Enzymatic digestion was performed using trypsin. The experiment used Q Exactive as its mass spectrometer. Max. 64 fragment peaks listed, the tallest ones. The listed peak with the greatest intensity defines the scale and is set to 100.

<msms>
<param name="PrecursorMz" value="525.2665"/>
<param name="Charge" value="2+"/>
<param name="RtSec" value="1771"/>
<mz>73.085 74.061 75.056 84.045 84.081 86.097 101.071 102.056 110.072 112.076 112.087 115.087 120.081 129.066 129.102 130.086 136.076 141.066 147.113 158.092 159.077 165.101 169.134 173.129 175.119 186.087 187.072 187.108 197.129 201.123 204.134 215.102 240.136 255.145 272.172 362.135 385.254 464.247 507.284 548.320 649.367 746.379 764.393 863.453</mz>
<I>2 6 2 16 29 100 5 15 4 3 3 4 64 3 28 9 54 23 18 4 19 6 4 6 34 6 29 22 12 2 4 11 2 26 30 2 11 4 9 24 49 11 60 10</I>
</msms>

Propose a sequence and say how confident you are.
ADVDTYLPR
Reliability: secure, 99%

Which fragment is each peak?
T immonium 74.06 | L/I immonium 86.10 | R-NH3 immonium 112.09 | Y immonium 136.08 | y1-NH3 158.09 | a2 159.08 | y1 175.12 | b2 187.07 | internal DV-CO 187.11 | internal DV 215.10 | y2-NH3 255.15 | y2 272.17 | y3 385.25 | y4 548.32 | y5 649.37 | y6-H2O 746.38 | y6 764.39

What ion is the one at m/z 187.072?
That peak, m/z 187.072, is b2: the first 2 residues (AD), charge 1+.

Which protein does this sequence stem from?
Calpain-like cysteine peptidase (LMXM_30_0390, E9B1J0), residues 279 to 287.

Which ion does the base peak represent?
For m/z 86.097, the assignment is L/I immonium: the immonium ion of leucine or isoleucine.